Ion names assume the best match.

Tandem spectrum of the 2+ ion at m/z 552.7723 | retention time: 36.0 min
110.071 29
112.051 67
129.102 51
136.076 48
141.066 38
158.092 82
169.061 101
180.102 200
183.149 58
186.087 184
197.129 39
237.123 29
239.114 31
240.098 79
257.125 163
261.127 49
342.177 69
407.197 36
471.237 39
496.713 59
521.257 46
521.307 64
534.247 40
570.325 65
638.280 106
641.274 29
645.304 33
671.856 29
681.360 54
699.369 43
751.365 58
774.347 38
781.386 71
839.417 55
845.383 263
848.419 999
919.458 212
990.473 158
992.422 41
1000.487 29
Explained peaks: 158.092: a2, 169.061: b2-NH3, 186.087: b2, 239.114: b3-H2O, 240.098: b3-NH3, 257.125: b3, 407.197: y3, 570.325: int. PLSGSK, 638.280: y6, 751.365: y7, 848.419: y8, 919.458: y9
Ranked matches:
1. NAAPLSGSKEM (confidence 99%)
Formula: C45H77N13O17S
Theoretical neutral mass: 1103.5281 Da
Error: +1.8 ppm
Matched intensity: 54%
Bond coverage: 5 of 10
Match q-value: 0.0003
Protein's organism: Homo sapiens
Measured neutral mass: 1103.530 Da
Residues whose order the peaks leave open: N1-A2, S6-S8, K9-M11

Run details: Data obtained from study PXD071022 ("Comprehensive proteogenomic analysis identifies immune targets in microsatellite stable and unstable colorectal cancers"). Derived from Homo sapiens. The sample: material: primary tumor tissue (rectum); clinical group: rectum adenocarcinoma; extract: HLA class I peptides (W6/32 immunoprecipitation). No enzymatic digestion preceded the measurement of these peptides. The experiment used Orbitrap Ascend as its mass spectrometer.